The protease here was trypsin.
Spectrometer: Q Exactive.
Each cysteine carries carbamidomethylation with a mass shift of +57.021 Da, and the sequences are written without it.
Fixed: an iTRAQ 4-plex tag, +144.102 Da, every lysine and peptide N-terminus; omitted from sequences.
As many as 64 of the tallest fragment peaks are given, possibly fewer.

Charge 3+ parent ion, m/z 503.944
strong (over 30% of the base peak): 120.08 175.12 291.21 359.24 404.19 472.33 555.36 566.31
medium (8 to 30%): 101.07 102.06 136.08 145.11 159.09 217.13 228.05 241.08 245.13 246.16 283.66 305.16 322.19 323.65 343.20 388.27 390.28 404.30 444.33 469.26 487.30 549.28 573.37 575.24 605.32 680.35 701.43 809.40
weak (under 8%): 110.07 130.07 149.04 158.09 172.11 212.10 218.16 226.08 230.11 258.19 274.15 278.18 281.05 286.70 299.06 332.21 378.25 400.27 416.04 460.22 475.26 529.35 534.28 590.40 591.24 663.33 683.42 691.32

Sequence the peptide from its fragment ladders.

The precursor ion (m/z 503.944, charge 3+) has a neutral mass of 1508.810 Da.

Here is the y series, read from the C-terminus and starting from water plus a proton (19.018):
y1 175.12: +156.10 = R
y2 322.19: +147.07 = F
y3 469.26: +147.07 = F
y4 566.31: +97.05 = P
y5 680.35: +114.04 = N
y6 809.40: +129.05 = E
The last y ion falls 700.42 short of MH+, which corresponds to unidentified residues

Reading the b ions from the N-terminus, with a proton (1.007) as the start:
b1 246.16: +245.15 = T with the terminal +144.10
b2 359.24: +113.08 = L/I
b3 472.33: +113.09 = L/I
b4 573.37: +101.04 = T
b5 701.43: +128.06 = Q

The matched peptide is TLLTQENPFFR, calculated mass 1508.811 Da. The steps do not tell L from I, so the letters chosen there are not shown by the ladders.

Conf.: 99%
Fragment assignments:
* 175.12 = y1
* 322.19 = y2
* 469.26 = y3
* 566.31 = y4
* 283.66 = y4 2+
* 680.35 = y5
* 809.40 = y6
* 246.16 = b1
* 359.24 = b2
* 472.33 = b3
* 573.37 = b4
* 701.43 = b5
* 158.09 = y1-NH3
* 305.16 = y2-NH3
* 549.28 = y4-NH3
* 663.33 = y5-NH3
* 555.36 = b4-H2O
* 683.42 = b5-H2O
* 218.16 = a1
* 444.33 = a3
* 212.10 = internal-NP
* 217.13 = internal-PF-CO
* 230.11 = internal-TQ
* 245.13 = internal-PF
* 101.07 = Q immonium
* 102.06 = E immonium
* 120.08 = F immonium
* 145.11 = cleaved tag